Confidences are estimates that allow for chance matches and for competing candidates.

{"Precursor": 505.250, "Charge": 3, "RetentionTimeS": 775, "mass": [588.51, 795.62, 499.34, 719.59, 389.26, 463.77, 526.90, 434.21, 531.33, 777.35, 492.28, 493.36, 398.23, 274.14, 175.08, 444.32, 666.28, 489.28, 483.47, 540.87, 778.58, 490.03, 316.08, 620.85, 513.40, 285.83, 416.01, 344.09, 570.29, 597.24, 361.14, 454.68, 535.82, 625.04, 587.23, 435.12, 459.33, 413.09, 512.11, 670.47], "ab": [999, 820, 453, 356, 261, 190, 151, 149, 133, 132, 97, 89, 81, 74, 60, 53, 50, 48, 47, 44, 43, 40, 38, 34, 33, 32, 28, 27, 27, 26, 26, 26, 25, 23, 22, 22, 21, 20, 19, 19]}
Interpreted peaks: 588.51 -> b(4); 499.34 -> p-18^3; 719.59 -> b(5); 389.26 -> y(6)-18^2; 463.77 -> y(7)^2; 526.90 -> y(9)-18^2; 434.21 -> y(3); 531.33 -> b(3); 777.35 -> y(6)-18; 492.28 -> y(8)^2; 398.23 -> y(6)^2; 274.14 -> y(2); 175.08 -> y(1); 444.32 -> b(2); 666.28 -> y(5); 540.87 -> b(8)^2; 620.85 -> b(9)^2; 513.40 -> b(3)-18; 570.29 -> b(4)-18; 597.24 -> y(4); 535.82 -> y(9)^2; 435.12 -> y(3) 13C; 459.33 -> b(7)^2
Best hit: (tmt)-TLSGMES(-h2o)YC(cam)VR
Match confidence: 75%
Alternatives: (tmt)-TLSGME(-h2o)SYC(cam)VR (15%)
The fragments leave the site open.
Organism: Homo sapiens | Neutral mass: 1512.728 Da

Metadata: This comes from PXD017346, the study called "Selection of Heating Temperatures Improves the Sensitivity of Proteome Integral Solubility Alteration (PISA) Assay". The origin of the sample is Homo sapiens. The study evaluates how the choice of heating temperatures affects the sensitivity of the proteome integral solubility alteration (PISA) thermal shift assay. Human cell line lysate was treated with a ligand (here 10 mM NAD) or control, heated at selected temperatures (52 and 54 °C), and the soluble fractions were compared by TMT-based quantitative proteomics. Conditions of this sample: material: cell line lysate. Protein digestion was performed with trypsin. MS instrument: Orbitrap Fusion | fragmentation: CID. Fragment m/z values are accurate only to about 0.5.